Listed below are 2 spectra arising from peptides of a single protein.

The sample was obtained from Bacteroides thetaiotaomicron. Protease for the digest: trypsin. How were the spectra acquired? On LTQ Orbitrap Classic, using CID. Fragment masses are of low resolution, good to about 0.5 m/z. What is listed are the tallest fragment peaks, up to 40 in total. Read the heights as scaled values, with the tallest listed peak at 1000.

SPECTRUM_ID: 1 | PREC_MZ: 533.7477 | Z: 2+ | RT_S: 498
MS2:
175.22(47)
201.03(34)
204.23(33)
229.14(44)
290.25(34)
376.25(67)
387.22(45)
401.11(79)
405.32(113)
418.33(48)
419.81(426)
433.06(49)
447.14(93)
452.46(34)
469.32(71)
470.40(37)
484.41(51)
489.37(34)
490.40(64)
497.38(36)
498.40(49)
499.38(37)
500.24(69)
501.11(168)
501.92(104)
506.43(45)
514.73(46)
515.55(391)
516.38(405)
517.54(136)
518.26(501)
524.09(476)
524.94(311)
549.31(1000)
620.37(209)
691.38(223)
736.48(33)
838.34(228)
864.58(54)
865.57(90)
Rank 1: VEM(+15.99)AAPGM(+15.99)TK
P(correct): 98%
Annotated peaks: b2 = 229.14 | b3 = 376.25 | y8^2 = 419.81 | b4 = 447.14 | y9^2 = 484.41 | b5-H2O = 500.24 | b5 = 518.26 | y5 = 549.31 | y6 = 620.37 | y7 = 691.38 | y8 = 838.34

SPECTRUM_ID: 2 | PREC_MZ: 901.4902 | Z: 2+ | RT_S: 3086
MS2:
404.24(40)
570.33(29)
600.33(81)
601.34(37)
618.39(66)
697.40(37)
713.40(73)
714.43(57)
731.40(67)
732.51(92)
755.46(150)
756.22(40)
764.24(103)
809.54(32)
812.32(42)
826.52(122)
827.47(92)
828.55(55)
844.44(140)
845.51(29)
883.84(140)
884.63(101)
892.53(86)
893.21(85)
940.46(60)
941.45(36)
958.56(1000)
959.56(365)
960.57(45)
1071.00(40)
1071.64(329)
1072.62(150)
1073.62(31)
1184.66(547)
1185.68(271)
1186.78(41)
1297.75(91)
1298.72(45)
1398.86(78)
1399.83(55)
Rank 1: FQQTILLPENVEKDK
P(correct): 99%
Annotated peaks: b3 = 404.24 | b5-H2O = 600.33 | b6-H2O = 713.40 | b6 = 731.40 | y6 = 732.51 | y13^2 = 764.24 | b7-H2O = 826.52 | y7-NH3 or b7 = 844.44 | prec-H2O^2 = 892.53 | y8-H2O = 940.46 | y8-H2O 13C = 941.45 | y8 = 958.56 | y8 13C = 959.56 | y9 = 1071.64 | y9 13C = 1072.62 | y10 = 1184.66 | y10 13C = 1185.68 | y11 = 1297.75 | y11 13C = 1298.72 | y12 = 1398.86 | y12 13C = 1399.83

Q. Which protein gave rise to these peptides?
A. Hsp20/alpha crystallin family protein (DW011_06320, A0A0P0FDI3).

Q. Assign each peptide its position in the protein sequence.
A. VEMAAPGMTK (45-54), FQQTILLPENVEKDK (96-110).

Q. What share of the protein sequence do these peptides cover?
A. Residue count: 25 covered of 142 total (18%).